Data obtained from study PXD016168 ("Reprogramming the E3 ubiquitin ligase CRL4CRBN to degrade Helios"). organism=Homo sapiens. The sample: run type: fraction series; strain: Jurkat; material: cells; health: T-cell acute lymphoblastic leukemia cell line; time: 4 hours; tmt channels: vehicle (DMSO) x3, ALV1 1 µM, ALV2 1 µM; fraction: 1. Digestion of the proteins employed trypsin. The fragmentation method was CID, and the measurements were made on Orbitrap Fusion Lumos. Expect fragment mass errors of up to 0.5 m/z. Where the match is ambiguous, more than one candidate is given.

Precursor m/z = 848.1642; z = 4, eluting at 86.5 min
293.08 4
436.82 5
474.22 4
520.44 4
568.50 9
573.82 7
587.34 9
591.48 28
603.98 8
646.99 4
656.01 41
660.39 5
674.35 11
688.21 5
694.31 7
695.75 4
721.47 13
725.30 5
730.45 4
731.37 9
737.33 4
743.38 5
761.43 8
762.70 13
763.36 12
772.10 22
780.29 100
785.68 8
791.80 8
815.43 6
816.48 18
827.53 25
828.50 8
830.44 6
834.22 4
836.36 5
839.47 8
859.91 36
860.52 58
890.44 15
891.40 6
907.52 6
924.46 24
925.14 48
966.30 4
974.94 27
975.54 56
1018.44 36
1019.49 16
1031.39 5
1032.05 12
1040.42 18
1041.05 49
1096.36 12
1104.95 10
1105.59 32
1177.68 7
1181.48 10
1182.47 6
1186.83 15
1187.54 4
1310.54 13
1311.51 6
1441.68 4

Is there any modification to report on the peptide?
Yes, the following: a TMT 6/10/11-plex tag on the N-terminus and carbamidomethylation on C13.

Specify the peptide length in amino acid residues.
The peptide is 28 residues long.

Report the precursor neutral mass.
Neutral mass: 3388.628 Da; formula: (m/z − 1.00728) × 4.

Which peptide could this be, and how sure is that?
(tmt)-EDLSSEQYEMTEC(cam)PAALAPVRPTHSSVR
Estimated confidence: 99%

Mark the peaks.
780.29 (y15^2+); 656.01 (b9^2+); 859.91 (y16^2+); 1018.44 (b7); 591.48 (b8^2+); 974.94 (y18^2+); 924.46 (y17^2+); 1040.42 (y19^2+); 1019.49 (b7 iso1); 890.44 (b6); 1186.83 (y21^2+); 721.47 (b10^2+); 1310.54 (b9); 1096.36 (y20-18^2+ or y20-17^2+); 674.35 (b4); 1104.95 (y20^2+); 1181.48 (b8); 587.34 (b3); 731.37 (y14^2+); 568.50 (y10^2+); 603.98 (y11^2+); 761.43 (b5); 1177.68 (y21-18^2+); 573.82 (y16^3+); 694.31 (y19^3+); 1182.47 (b8 iso1); 1311.51 (b9 iso1); 891.40 (b6 iso1); 660.39 (y12^2+); 743.38 (b5-18); 737.33 (y20^3+); 1441.68 (b10); 474.22 (b2); 834.22 (y22^3+); 293.08 (y5^2+)